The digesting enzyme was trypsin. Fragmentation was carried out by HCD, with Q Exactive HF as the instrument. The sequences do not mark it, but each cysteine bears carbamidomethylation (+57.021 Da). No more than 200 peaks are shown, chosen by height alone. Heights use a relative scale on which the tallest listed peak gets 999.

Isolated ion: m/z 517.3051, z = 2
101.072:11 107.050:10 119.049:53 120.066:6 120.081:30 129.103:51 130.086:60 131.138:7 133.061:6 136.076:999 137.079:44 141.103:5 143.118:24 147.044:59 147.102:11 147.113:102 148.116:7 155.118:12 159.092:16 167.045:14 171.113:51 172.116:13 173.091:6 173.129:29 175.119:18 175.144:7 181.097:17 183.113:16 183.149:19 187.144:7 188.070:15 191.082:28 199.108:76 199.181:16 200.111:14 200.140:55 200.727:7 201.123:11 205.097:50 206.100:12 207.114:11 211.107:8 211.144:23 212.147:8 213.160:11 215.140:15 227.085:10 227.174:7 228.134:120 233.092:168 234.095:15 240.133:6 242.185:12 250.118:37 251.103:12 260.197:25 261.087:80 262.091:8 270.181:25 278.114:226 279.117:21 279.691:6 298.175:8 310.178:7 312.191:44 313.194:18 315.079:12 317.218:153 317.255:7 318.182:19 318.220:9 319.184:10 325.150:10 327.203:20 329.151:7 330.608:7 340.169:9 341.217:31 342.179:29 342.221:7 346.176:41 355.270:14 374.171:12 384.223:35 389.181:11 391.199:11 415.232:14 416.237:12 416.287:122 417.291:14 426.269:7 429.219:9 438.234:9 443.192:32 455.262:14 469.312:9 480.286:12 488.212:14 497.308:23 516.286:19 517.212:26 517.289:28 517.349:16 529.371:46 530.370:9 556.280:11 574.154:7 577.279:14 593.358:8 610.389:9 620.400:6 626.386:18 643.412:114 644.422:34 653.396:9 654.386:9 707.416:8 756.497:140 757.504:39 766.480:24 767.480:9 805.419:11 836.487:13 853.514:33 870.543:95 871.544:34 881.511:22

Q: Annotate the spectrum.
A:
ion	m/z
y1 +K	147.113
y2 +I	260.197
y3 +G	317.218
y4 +V	416.287
y5 +I	529.371
y6 +N	643.412
y7 +I	756.497
y8 +N	870.543
b2 +YN	278.114
b3 +I	391.199
y1-18	129.103
y1-17	130.086
y2-18	242.185
y6-17	626.386
y8-17	853.514
b2-17	261.087
b3-17	374.171
b4-17	488.212
a2	250.118
int. GI-28	143.118
int. GI	171.113
int. NI-28	200.140
int. IV	213.160
int. NI	228.134
int. IVG	270.181
int. NIV	327.203
int. INI	341.217
int. NIN	342.179
int. NIVG	384.223
int. NINI	455.262
imm Y	136.076
imm Y 13C	137.079
y1 13C	148.116
int. GI 13C	172.116
b2-17 13C	262.091
b2 13C	279.117
y3 13C	318.220
int. INI 13C	342.221
y4 13C	417.291
y5 13C	530.370
y7 13C	757.504
y8 13C	871.544

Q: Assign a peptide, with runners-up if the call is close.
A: YNINIVGIK
Assignment confidence: 99%

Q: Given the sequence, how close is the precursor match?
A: The computed m/z is 517.3057; the error is therefore -1.1 ppm.

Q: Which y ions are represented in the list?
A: y1, y2, y3, y4, y5, y6, y7 and y8.